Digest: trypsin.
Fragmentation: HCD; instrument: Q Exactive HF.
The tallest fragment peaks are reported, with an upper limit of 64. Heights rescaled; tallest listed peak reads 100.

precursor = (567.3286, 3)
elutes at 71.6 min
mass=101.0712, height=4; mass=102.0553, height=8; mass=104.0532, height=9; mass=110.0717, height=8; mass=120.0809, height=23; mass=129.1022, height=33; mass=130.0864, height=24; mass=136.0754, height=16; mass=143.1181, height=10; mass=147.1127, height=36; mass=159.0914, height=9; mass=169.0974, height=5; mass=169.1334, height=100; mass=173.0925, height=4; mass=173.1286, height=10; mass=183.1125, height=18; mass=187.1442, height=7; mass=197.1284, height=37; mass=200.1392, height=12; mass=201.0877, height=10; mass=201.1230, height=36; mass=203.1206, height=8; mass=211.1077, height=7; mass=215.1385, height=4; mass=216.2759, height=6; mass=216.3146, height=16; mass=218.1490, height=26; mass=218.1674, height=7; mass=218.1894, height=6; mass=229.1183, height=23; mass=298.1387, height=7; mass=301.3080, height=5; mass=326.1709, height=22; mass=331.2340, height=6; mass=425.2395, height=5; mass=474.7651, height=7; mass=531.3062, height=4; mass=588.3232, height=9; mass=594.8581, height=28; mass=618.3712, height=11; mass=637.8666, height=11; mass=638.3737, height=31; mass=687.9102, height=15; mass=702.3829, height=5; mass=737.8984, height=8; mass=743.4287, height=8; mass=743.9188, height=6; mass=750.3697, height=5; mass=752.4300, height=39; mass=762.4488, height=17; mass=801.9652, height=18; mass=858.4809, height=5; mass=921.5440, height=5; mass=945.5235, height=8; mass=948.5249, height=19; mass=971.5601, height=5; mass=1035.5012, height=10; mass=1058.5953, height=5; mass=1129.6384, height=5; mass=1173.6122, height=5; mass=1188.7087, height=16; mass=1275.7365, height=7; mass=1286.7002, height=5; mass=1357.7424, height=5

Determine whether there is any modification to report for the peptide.
The answer is no.

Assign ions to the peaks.
| m/z | ion |
|---|---|
| 147.1127 | y1 |
| 218.1490 | y2 |
| 331.2340 | y3 |
| 921.5440 | y8 |
| 1188.7087 | y11 |
| 594.8581 | y11^2+ |
| 1275.7365 | y12 |
| 638.3737 | y12^2+ |
| 687.9102 | y13^2+ |
| 752.4300 | y14^2+ |
| 801.9652 | y15^2+ |
| 197.1284 | b2 |
| 326.1709 | b3 |
| 425.2395 | b4 |
| 129.1022 | y1-18 |
| 130.0864 | y1-17 |
| 200.1392 | y2-18 |
| 201.1230 | y2-17 |
| 743.4287 | y14-18^2+ |
| 743.9188 | y14-17^2+ |
| 169.1334 | a2 |
| 169.0974 | internal PA |
| 211.1077 | internal VE-18 |
| 229.1183 | internal VE |
| 102.0553 | imm. E |
| 136.0754 | imm. Y |

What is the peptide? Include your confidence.
PVEVSPAVTRGLYIAK
Reliability: 99%
Lower-ranked matches: nothing close

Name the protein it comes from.
Spartin (Spart, Q8R1X6), residues 470 to 485.

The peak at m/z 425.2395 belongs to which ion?
The ion at m/z 425.2395 is b4, corresponding to the first 4 residues (PVEV), charge 1+.

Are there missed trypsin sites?
1 skipped, after R10.

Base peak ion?
The peak at m/z 169.1334 belongs to a2, i.e. the first 2 residues (PV), charge 1+, minus CO.